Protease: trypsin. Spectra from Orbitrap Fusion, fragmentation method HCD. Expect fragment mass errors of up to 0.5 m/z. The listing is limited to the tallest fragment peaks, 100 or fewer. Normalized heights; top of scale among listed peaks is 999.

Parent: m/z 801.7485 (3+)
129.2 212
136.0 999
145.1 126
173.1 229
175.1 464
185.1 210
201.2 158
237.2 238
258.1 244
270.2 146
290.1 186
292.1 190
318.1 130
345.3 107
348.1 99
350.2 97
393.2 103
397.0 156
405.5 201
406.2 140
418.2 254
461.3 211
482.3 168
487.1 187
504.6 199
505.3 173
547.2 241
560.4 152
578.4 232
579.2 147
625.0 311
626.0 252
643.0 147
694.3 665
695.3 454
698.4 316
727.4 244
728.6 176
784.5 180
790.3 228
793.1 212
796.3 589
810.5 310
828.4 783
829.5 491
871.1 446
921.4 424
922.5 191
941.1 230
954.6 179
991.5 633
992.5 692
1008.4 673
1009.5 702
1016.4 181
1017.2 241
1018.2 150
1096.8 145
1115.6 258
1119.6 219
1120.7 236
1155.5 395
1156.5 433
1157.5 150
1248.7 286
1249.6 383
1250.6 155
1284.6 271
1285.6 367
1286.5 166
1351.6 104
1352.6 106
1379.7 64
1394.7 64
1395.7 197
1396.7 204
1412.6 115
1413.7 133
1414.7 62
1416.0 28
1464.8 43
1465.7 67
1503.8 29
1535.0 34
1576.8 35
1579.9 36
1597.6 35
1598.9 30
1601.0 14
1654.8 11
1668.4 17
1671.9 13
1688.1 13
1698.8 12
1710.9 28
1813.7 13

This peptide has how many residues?
Peptide length = 20 residues.

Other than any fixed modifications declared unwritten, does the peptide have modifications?
No, nothing to report.

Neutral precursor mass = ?
The expression (m/z − 1.00728) × 3 evaluates to 2402.224 Da.

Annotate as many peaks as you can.
175.1 is y1; 290.1 is y2; 418.2 is y3; 547.2 is y4; 694.3 is y5; 921.4 is y7; 461.3 is y7^2; 1008.4 is y8; 1155.5 is y9; 578.4 is y9^2; 1284.6 is y10; 643.0 is y10^2; 1412.6 is y11; 185.1 is b3^2; 482.3 is b4; 727.4 is b7; 828.4 is b8; 991.5 is b9; 1119.6 is b10; 560.4 is b10^2; 1248.7 is b11; 625.0 is b11^2; 1395.7 is b12; 698.4 is b12^2; 1394.7 is y11-H2O; 810.5 is b8-H2O; 1464.8 is b13-H2O; 1465.7 is b13-NH3; 270.2 is b2 or b5^2; 136.0 is imm Y; 829.5 is b8+i; 922.5 is y7+i; 1396.7 is b12+i

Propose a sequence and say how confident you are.
- IRVIGSTTYQEFSNIFEKDR (99%)

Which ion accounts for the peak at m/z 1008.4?
m/z 1008.4 = y8; the last 8 residues (SNIFEKDR), charge 1+.